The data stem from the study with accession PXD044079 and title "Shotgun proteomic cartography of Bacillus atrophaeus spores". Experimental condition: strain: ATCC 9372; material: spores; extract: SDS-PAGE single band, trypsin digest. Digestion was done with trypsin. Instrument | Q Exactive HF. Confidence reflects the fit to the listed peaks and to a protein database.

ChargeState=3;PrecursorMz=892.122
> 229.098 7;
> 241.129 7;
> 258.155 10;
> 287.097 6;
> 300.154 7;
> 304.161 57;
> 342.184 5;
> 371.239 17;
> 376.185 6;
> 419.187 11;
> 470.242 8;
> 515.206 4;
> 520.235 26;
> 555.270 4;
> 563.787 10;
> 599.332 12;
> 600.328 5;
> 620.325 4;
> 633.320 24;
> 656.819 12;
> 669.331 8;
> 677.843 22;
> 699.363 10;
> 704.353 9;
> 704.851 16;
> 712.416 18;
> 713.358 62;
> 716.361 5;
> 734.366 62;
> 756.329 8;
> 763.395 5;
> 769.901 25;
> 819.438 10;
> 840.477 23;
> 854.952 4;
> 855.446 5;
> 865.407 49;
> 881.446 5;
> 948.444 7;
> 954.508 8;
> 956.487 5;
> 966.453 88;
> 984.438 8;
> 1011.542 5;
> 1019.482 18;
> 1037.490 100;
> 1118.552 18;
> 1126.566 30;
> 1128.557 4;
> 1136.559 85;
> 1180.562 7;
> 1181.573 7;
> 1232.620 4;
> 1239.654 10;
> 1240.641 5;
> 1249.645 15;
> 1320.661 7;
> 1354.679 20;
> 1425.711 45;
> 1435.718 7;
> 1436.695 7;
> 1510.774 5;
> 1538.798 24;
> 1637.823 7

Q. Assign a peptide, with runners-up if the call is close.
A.
* TRIPMLQNGDIDAIVATMTITDER	confident

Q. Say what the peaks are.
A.
- 304.161: y_2
- 419.187: y_3
- 520.235: y_4
- 633.320: y_5
- 734.366: y_6
- 865.407: y_7
- 966.453: y_8
- 1037.490: y_9
- 1136.559: y_10
- 1249.645: y_11
- 1435.718: y_13
- 258.155: b_2
- 371.239: b_3
- 599.332: b_5
- 712.416: b_6
- 840.477: b_7
- 954.508: b_8
- 1011.542: b_9
- 1126.566: b_10
- 563.787: b_10 2+
- 1239.654: b_11
- 620.325: b_11 2+
- 1354.679: b_12
- 677.843: b_12 2+
- 1425.711: b_13
- 713.358: b_13 2+
- 1538.798: b_14
- 769.901: b_14 2+
- 819.438: b_15 2+
- 854.952: b_16 2+
- 716.361: y_6-H2O
- 948.444: y_8-H2O
- 1019.482: y_9-H2O
- 1118.552: y_10-H2O
- 1232.620: y_11-NH3
- 241.129: b_2-NH3
- 555.270: b_10-NH3 2+
- 669.331: b_12-NH3 2+
- 704.353: b_13-H2O 2+
- 704.851: b_13-NH3 2+
- 287.097: internal NGD
- 300.154: internal IDA
- 342.184: internal IPM
- 470.242: internal PMLQ
- 855.446: b_16 2+ isotope

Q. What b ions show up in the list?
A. b2, b3, b5, b6, b7, b8, b9, b10, b11, b12, b13, b14, b15 and b16.